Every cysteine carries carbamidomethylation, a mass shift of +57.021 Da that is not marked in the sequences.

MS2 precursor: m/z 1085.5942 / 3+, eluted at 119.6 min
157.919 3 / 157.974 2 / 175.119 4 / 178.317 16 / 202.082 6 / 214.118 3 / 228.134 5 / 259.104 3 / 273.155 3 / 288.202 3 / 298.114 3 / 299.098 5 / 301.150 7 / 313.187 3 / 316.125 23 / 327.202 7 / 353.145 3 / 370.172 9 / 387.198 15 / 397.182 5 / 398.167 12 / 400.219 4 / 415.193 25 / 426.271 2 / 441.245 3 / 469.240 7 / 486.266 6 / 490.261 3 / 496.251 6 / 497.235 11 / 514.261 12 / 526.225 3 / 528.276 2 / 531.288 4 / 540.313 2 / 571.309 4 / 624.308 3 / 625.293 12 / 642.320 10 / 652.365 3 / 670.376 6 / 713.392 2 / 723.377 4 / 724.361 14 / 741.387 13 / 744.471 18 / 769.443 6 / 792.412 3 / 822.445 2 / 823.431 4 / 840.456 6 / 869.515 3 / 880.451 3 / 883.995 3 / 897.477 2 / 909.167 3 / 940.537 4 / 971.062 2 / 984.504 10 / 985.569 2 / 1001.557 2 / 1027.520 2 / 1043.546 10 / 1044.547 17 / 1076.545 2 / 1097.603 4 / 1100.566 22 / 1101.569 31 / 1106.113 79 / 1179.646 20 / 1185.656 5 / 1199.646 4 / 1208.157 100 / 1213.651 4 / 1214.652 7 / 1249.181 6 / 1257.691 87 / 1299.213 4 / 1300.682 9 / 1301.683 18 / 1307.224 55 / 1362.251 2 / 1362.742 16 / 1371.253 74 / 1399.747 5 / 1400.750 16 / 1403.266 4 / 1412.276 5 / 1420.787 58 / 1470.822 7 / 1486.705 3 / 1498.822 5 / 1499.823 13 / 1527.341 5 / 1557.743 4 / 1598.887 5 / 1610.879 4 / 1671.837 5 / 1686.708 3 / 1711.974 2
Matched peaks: 175.119 [y1] | 288.202 [y2] | 744.471 [y6] | 1185.656 [y10] | 1400.750 [y12] | 1610.879 [y14] | 883.995 [y15²⁺] | 940.537 [y16²⁺] | 1106.113 [y19²⁺] | 1179.646 [y20²⁺] | 1208.157 [y21²⁺] | 1257.691 [y22²⁺] | 1307.224 [y23²⁺] | 1371.253 [y24²⁺] | 1420.787 [y25²⁺] | 1498.822 [y27²⁺] | 1527.341 [y28²⁺] | 202.082 [b2] | 259.104 [b3] | 316.125 [b4] | 415.193 [b5] | 514.261 [b6] | 642.320 [b7] | 741.387 [b8] | 840.456 [b9] | 897.477 [b10] | 1044.547 [b11] | 486.266 [y4-NH3] | 1097.603 [y19-NH3²⁺] | 1199.646 [y21-NH3²⁺] | 1249.181 [y22-NH3²⁺] | 1362.251 [y24-H2O²⁺] | 1362.742 [y24-NH3²⁺] | 1412.276 [y25-NH3²⁺] | 298.114 [b4-H2O] | 299.098 [b4-NH3] | 397.182 [b5-H2O] | 398.167 [b5-NH3] | 496.251 [b6-H2O] | 497.235 [b6-NH3] | 624.308 [b7-H2O] | 625.293 [b7-NH3] | 723.377 [b8-H2O] | 724.361 [b8-NH3] | 822.445 [b9-H2O] | 823.431 [b9-NH3] | 880.451 [b10-NH3] | 1027.520 [b11-NH3] | 387.198 [a5] | 713.392 [a8] | 214.118 [GGV internal] | 228.134 [VQ internal] | 301.150 [SGGV internal] | 313.187 [GGVV internal] | 327.202 [VVQ internal] | 426.271 [VVQV internal]
Rank 1: NSGGVVQVVGFPAYLRPLSQPTQDKLNTLR
Estimated confidence: 75%
Not ruled out: NSGGVVQVVGFPAYIRPLSQPTQDKLNTLR - 25%

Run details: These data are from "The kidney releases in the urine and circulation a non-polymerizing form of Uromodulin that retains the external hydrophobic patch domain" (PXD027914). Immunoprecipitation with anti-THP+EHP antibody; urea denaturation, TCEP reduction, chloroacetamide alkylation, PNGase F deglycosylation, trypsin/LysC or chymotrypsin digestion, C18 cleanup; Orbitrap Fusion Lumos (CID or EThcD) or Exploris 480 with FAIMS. Experimental condition: organism: Homo sapiens; method: Orbitrap Fusion Lumos, trypsin digest, EThcD. Digestion enzyme: trypsin. The fragmentation method was HCD.